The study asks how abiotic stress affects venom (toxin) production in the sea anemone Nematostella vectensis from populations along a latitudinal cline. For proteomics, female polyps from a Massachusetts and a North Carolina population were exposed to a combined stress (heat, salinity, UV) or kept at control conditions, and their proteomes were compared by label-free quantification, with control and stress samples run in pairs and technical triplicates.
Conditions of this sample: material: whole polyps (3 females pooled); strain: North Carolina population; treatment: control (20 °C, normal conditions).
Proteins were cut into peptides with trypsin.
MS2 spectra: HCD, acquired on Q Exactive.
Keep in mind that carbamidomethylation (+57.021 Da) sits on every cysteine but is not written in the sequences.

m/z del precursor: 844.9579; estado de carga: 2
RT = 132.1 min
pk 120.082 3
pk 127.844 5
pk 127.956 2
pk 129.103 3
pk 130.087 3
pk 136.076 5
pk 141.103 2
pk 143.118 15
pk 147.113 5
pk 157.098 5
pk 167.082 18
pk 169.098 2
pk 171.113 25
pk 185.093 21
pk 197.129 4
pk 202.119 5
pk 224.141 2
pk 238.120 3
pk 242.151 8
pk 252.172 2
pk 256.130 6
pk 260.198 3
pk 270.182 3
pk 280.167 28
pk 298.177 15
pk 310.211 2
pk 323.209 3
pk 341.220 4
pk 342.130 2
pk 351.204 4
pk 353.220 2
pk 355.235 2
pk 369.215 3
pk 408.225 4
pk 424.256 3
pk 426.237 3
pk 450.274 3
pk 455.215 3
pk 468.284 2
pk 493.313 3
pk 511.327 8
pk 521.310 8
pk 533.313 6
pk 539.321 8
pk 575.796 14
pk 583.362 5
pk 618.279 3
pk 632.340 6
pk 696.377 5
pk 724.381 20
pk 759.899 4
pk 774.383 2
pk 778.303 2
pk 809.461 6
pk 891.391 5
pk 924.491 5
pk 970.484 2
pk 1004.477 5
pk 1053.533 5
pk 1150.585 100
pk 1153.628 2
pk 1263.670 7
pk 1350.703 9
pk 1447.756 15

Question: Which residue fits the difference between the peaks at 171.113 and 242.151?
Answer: With a residue mass of 71.037, alanine (A) matches the gap of 71.038.

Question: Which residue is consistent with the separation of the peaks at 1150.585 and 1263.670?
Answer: gap=113.085; residue=leucine or isoleucine (L/I); residue mass=113.084

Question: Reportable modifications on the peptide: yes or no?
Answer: None.

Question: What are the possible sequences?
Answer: GLAPSLPEDLYCLIK
Estimated confidence: 0.99

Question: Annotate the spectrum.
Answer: 129.103 y1-18; 130.087 y1-17; 136.076 Imm-Y; 141.103 internal-AP-28; 143.118 a2; 147.113 y1; 157.098 internal-PS-28; 167.082 internal-PS-18; 169.098 internal-AP; 171.113 b2; 185.093 internal-PS; 224.141 b3-18; 238.120 internal-APS-18; 242.151 b3; 256.130 internal-APS; 260.198 y2; 280.167 internal-PSL-18; 298.177 internal-PSL; 342.130 internal-PED; 369.215 internal-LAPS; 408.225 b5-18; 426.237 b5; 455.215 internal-LPED; 511.327 a6; 521.310 b6-18; 533.313 y4; 539.321 b6; 575.796 y9^2; 618.279 internal-PEDLY; 632.340 y10^2; 696.377 y5; 724.381 y12^2; 759.899 y13^2; 809.461 y6; 924.491 y7; 1053.533 y8; 1150.585 y9; 1263.670 y10; 1350.703 y11; 1447.756 y12